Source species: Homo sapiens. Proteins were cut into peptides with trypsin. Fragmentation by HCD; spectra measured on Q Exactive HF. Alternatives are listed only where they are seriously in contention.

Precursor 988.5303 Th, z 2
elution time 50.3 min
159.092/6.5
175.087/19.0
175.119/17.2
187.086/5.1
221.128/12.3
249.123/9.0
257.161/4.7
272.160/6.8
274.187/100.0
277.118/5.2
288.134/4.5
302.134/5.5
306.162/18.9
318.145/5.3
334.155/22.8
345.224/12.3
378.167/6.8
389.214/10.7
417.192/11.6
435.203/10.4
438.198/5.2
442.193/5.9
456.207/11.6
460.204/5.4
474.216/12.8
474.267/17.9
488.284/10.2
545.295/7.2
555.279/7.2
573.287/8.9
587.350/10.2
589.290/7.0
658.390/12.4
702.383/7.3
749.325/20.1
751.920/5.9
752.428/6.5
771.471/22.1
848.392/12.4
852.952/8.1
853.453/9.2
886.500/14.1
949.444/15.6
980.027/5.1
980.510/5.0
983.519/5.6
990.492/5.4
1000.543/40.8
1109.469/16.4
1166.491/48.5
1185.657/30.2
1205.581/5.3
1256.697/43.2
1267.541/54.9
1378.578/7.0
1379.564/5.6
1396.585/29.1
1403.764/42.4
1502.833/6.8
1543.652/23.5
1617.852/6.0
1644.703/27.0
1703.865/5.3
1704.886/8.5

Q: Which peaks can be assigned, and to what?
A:
mz,ion
175.119,y1 +R
274.187,y2 +V
389.214,y3 +D
488.284,y4 +V
587.350,y5 +V
658.390,y6 +A
771.471,y7 +L
886.500,y8 +D
1000.543,y9 +N
1185.657,y10 +K[Carbamidomethyl]
1256.697,y11 +A
1403.764,y12 +F
702.383,y12^2
1502.833,y13 +V
751.920,y13^2
1617.852,y14 +D
1704.886,y15 +S
852.952,y15^2
272.160,b3 +TGI
474.216,b5 +SD
573.287,b6 +V
1205.581,b11
257.161,y2-NH3
983.519,y9-NH3
456.207,b5-H2O
555.279,b6-H2O
545.295,a6
302.134,int(SDV)
752.428,y13^2+i
853.453,y15^2+i

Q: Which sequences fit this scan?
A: TGISDVFAK[Carbamidomethyl]NDLAVVDVR - 0.90

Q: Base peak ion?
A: The peak at m/z 274.187 belongs to y2, i.e. the last 2 residues (VR), charge 1+.